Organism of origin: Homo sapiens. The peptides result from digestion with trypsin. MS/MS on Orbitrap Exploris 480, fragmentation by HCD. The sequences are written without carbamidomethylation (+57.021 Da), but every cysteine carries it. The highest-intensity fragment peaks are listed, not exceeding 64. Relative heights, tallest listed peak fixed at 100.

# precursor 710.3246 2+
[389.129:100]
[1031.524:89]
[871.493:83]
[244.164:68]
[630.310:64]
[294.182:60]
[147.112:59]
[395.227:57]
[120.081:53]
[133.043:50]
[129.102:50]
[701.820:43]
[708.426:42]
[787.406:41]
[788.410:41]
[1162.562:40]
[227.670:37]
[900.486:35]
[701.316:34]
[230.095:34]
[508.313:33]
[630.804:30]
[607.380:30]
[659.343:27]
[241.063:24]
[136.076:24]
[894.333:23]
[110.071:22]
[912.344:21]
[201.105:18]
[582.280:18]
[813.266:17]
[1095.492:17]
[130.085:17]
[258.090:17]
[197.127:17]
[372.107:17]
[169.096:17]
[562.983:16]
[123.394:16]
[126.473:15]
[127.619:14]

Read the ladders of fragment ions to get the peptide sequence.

The precursor at m/z 710.3246, charge 2+, has a neutral mass of 1418.635 Da.

From the C-terminus, the y series, with water plus one proton (19.018) as its origin:
y1 147.112: +128.094 = K
y2 294.182: +147.070 = F
y3 395.227: +101.045 = T
y4 508.313: +113.086 = L/I
y5 607.380: +99.067 = V
y6 708.426: +101.046 = T
y7 871.493: +163.067 = Y
y8 1031.524: +160.031 = C(+57.02)
y9 1162.562: +131.038 = M
Mass difference, last y ion to MH+: 257.08 = a gap that could be C(+57.02) + P

b series, N-terminal end first, starting from the mass of a proton (1.007):
b2 258.090: +257.083 = a gap that could be C(+57.02) + P, or E + Q
b3 389.129: +131.039 = M
b? 813.266: +424.137 = a gap (residues unknown)
b? 912.344: +99.078 = V

What the steps support is [257.083]MCYTVLTFK; they leave the rest open. L is written for L/I.

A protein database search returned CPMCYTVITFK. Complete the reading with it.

C[Carbamidomethyl]P weighs 257.083, for the gap of 257.083.
Its calculated mass is 1418.640 Da, and the precursor gives 1418.635.

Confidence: high, 99%
Fragment matches:
147.112,y1
294.182,y2
395.227,y3
508.313,y4
607.380,y5
708.426,y6
871.493,y7
1031.524,y8
1162.562,y9
630.310,y10²⁺
258.090,b2
389.129,b3
813.266,b6
912.344,b7
129.102,y1-H2O
130.085,y1-NH3
894.333,b7-H2O
133.043,a1
230.095,a2
701.316,prec-H2O²⁺
701.820,prec-NH3²⁺
120.081,imm(F)
136.076,imm(Y)